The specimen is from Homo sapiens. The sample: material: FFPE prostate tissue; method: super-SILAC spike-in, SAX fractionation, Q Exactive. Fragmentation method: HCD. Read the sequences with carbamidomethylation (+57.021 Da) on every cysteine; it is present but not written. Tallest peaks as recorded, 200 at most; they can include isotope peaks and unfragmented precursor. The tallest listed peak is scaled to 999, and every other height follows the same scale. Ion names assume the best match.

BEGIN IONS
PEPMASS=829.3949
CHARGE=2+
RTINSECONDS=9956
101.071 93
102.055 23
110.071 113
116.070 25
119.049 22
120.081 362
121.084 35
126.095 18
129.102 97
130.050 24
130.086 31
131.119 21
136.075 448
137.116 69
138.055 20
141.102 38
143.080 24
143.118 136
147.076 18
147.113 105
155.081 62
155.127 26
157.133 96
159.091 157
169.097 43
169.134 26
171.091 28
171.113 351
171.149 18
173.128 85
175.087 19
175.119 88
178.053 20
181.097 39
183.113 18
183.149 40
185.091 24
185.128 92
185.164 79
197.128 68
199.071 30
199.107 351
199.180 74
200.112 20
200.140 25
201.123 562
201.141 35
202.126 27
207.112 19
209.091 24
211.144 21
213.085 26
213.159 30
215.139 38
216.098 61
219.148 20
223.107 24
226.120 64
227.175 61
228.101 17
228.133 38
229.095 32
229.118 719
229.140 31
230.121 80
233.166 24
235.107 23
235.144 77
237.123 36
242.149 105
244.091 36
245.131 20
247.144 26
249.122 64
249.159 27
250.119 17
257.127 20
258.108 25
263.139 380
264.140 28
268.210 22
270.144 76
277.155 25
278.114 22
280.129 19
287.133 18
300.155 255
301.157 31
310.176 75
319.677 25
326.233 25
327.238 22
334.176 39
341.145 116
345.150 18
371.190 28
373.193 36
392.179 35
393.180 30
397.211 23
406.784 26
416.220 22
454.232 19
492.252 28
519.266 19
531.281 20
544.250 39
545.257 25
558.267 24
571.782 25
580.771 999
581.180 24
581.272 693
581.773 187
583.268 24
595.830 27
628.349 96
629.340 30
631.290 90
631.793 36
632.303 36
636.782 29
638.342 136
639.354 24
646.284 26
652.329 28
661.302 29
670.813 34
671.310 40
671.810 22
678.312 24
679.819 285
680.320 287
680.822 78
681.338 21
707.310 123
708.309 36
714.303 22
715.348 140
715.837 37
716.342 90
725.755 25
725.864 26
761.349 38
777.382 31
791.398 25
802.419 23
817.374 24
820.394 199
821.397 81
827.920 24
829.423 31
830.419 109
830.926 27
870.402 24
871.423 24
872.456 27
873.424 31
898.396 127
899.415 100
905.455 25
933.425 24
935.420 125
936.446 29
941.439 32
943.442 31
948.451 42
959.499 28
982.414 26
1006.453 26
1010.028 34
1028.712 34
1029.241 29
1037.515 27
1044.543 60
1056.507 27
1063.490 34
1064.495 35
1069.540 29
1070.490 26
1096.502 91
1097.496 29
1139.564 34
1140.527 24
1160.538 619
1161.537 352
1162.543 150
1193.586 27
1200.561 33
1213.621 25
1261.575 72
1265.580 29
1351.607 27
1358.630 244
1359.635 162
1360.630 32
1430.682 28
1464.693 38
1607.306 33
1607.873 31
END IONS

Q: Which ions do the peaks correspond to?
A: 263.14 y2, 544.25 y5, 707.31 y6, 820.39 y7, 935.42 y8, 1006.45 y9, 1063.49 y10, 1160.54 y11, 580.77 y11++, 1261.58 y12, 631.29 y12++, 1358.63 y13, 679.82 y13++, 715.35 y14++, 229.12 b2, 300.16 b3, 397.21 b4, 652.33 b7, 670.81 y13-H2O++, 671.31 y13-NH3++, 201.12 a2, 141.10 int(AP-CO), 155.08 int(PG), 157.13 int(LA-CO), 169.10 int(AP), 171.11 int(PT-CO), 181.10 int(PT-H2O), 185.13 int(LA), 199.11 int(PT), 226.12 int(PGA), 244.09 int(GAN[+0.9840]), 249.16 int(LY-CO), 270.14 int(APT), 277.16 int(LY), 334.18 int(LYG), 341.15 int(PGAN[+0.9840]), 392.18 int(N[+0.9840]LY), 454.23 int(PGAN[+0.9840]L), 110.07 immonium H, 120.08 immonium F, 136.08 immonium Y, 121.08 immonium F M+1, 200.11 int(PT) M+1, 202.13 a2 M+1, 230.12 b2 M+1, 264.14 y2 M+1, 301.16 b3 M+1, 545.26 y5 M+1, 581.27 y11++ M+1, 581.77 y11++ M+2, 631.79 y12++ M+1, 671.81 y13-NH3++ M+1, 680.32 y13++ M+1, 680.82 y13++ M+2, 708.31 y6 M+1, 821.40 y7 M+1, 1064.50 y10 M+1, 1161.54 y11 M+1, 1162.54 y11 M+2, 1359.64 y13 M+1, 1360.63 y13 M+2

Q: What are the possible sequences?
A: DLAPTPGAN[+0.9840]LYGSHPF, 0.99

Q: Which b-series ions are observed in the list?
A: b2, b3, b4 and b7.

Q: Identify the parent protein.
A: Lysosomal alpha-glucosidase (GAA, P10253), residues 282 to 297.

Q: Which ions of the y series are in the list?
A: y2, y5, y6, y7, y8, y9, y10, y11, y12, y13 and y14.